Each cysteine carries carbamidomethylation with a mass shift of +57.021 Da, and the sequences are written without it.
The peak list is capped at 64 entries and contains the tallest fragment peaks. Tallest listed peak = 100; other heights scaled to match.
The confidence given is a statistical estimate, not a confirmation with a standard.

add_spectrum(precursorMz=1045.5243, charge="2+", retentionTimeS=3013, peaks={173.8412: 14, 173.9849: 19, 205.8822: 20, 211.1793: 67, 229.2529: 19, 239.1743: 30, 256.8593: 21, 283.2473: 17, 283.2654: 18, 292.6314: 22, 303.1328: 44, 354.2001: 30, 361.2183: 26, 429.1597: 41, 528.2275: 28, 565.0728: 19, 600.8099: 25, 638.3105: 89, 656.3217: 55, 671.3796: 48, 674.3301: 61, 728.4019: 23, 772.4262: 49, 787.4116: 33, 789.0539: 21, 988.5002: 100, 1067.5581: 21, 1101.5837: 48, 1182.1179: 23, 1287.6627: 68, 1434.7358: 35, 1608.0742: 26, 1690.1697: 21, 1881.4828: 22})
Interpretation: [+26.0157]-VLDSNTFWLSETPNVVSR, good
Modified residues: an acetaldehyde adduct on the N-terminus
Calculated mass: 2089.0480 Da
Mass error: -6.7 ppm
Intensity explained: 54%
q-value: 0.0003
Species: Flavobacterium johnsoniae
Precursor neutral mass: 2089.034 Da
Residues the ladder does not order: V1-L2, S4-T6, S10-E11, P13-V15, V16-R18
Ions assigned:
- 211.1793: a(2)
- 239.1743: b(2)
- 354.2001: b(3)
- 361.2183: y(3)
- 638.3105: b(6)-H2O
- 656.3217: b(6)
- 671.3796: y(6)
- 772.4262: y(7)
- 988.5002: y(9)
- 1101.5837: y(10)
- 1287.6627: y(11)
- 1434.7358: y(12)

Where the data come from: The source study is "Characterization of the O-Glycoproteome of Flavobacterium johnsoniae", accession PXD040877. The origin of the sample is Flavobacterium johnsoniae UW101. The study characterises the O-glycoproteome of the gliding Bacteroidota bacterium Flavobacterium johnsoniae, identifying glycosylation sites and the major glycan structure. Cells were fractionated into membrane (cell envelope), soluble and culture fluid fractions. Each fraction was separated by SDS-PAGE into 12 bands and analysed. Sample details: strain: UW101; material: soluble fraction; extract: SDS-PAGE gel bands, trypsin digest. Peptides were produced with trypsin as the protease. The instrument was Orbitrap Fusion Lumos.